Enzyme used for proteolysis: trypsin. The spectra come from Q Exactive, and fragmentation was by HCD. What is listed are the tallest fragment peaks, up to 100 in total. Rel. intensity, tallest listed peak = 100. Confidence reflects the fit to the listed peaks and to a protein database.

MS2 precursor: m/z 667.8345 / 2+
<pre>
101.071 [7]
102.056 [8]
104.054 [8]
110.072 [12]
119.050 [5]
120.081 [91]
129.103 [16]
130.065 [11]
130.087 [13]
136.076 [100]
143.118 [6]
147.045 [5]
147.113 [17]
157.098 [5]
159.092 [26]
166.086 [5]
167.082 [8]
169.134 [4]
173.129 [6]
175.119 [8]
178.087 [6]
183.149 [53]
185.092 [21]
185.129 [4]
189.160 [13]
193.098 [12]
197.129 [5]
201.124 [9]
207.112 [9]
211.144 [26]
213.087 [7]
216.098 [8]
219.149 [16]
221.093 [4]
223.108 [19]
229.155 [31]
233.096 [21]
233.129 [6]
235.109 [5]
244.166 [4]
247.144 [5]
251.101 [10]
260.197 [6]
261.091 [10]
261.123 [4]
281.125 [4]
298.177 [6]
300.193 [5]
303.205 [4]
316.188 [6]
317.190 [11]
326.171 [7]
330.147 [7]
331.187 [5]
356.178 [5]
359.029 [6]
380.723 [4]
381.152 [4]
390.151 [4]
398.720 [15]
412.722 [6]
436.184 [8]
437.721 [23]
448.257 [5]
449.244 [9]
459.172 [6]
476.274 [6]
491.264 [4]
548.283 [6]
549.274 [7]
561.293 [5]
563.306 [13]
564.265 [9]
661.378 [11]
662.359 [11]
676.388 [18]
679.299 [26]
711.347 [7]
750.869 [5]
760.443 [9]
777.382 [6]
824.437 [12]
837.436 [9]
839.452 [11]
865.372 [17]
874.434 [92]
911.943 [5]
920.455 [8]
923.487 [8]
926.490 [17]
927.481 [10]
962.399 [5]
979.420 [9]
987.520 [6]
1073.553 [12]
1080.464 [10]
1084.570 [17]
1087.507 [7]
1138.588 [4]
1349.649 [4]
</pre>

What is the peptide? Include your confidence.
YSPLPDLLC(+57.02)EK
Probability correct: 99%

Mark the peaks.
136.076 Y immonium, 874.434 y(7), 437.721 y(7)++, 223.108 a(2), 147.113 y(1), 1084.570 y(9), 129.103 y(1)-H2O, 130.087 y(1)-NH3, 662.359 y(5), 251.101 b(2), 102.056 E immonium, 436.184 y(3), 326.171 LPD internal, 330.147 b(3)-H2O, 549.274 y(4), 777.382 y(6), 987.520 y(8), 298.177 SPL internal

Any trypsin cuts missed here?
No site was missed.

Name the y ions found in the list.
y1, y3, y4, y5, y6, y7, y8 and y9.

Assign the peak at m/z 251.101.
Peak m/z 251.101 -> b(2): the first 2 residues (YS), charge 1+.